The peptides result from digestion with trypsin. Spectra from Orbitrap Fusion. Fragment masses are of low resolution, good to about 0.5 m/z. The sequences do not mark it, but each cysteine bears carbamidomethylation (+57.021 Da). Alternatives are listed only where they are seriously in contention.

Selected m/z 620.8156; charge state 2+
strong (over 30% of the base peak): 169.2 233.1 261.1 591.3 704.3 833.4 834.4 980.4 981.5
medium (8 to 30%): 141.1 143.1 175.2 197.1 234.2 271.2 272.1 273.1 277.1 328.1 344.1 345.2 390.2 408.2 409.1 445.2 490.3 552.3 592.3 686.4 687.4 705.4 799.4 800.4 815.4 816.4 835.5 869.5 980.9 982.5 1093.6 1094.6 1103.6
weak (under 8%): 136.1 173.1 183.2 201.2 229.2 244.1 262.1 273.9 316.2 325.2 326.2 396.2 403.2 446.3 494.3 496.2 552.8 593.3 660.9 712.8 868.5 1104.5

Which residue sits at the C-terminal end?
R = arginine.

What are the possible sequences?
M(ox)LFELTSIDR (confidence 0.99)

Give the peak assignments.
{"233.1": "a2", "980.4": "y8", "833.4": "y7", "704.3": "y6", "591.3": "y5", "834.4": "y7 M+1", "261.1": "b2", "175.2": "y1", "705.4": "y6 M+1", "408.2": "b3", "592.3": "y5 M+1", "272.1": "y2-18", "686.4": "y6-18", "390.2": "b3-18", "490.3": "y4", "816.4": "y7-17", "815.4": "y7-18", "1093.6": "y9", "403.2": "y3"}

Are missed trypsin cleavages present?
Missed cleavages: none.

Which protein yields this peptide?
Anti-sigma factor antagonist (Tery_0920, Q117K6), residues 81 to 90.

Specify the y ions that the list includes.
y1, y3, y4, y5, y6, y7, y8 and y9.